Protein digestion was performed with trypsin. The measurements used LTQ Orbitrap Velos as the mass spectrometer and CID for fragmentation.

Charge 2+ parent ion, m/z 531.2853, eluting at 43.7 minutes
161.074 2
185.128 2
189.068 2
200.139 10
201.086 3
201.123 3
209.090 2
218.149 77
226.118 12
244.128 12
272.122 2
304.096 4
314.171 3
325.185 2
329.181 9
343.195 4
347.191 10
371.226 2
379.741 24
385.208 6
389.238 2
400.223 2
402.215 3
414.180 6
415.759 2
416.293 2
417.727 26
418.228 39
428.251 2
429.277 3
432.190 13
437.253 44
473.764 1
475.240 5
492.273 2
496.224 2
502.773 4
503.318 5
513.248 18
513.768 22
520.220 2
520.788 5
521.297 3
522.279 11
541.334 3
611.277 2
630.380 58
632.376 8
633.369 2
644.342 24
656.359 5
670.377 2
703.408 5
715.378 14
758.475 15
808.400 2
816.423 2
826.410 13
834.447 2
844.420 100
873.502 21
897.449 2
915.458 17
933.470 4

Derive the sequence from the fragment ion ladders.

The precursor ion (m/z 531.2853, charge 2+) has a neutral mass of 1060.556 Da.

For the y series, read from the C-terminus and start from water plus a proton (19.018):
y2 218.149: +199.131 = a mass that would fit A + K
y3 347.191: +129.042 = E
y4 418.228: +71.037 = A
y6 630.380: +212.152 = a mass that would fit L/I + V
y7 758.475: +128.095 = K
y8 873.502: +115.027 = maybe D
Taking the last y ion from MH+ leaves 188.06 = a mass that would fit G + M, or S + T

The b ladder begins at 1.007 (a proton) and is read from the N-terminus:
b2 189.068: +188.061 = a mass that would fit G + M, or S + T
b3 304.096: +115.028 = maybe D
b4 432.190: +128.094 = K
b6 644.342: +212.152 = a mass that would fit L/I + V
b7 715.378: +71.036 = A
b8 844.420: +129.042 = E
b9 915.458: +71.038 = A
Step from the last b ion to MH+ less water: 128.09 = K

The steps fix {188.061}{115.028}K{212.152}AEAK, where a mass stands for residues that they leave open.

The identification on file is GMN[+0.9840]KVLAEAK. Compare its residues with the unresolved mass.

188.061 = GM (calculated 188.062)
115.028 = N[+0.9840] (calculated 115.027)
212.152 = VL (calculated 212.152)
Its calculated mass is 1060.559 Da, and the precursor gives 1060.556.

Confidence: secure
Peak labels: 844.420 -> b8, 218.149 -> y2, 630.380 -> y6, 437.253 -> y8++, 418.228 -> y4, 644.342 -> b6, 379.741 -> y7++, 873.502 -> y8, 513.248 -> b5-H2O, 915.458 -> b9, 758.475 -> y7, 715.378 -> b7, 826.410 -> b8-H2O, 432.190 -> b4, 244.128 -> internal N[+0.9840]K, 522.279 -> p-H2O++, 200.139 -> y2-H2O, 347.191 -> y3, 329.181 -> y3-H2O, 385.208 -> internal LAEA, 414.180 -> b4-H2O, 502.773 -> y9++, 304.096 -> b3, 343.195 -> internal N[+0.9840]KV, 201.123 -> y2-NH3, 314.171 -> internal LAE, 201.086 -> internal AE, 185.128 -> internal LA, 428.251 -> y8-H2O++, 161.074 -> a2, 189.068 -> b2, 816.423 -> a8, 371.226 -> y7-NH3++, 897.449 -> b9-H2O, 272.122 -> internal AEA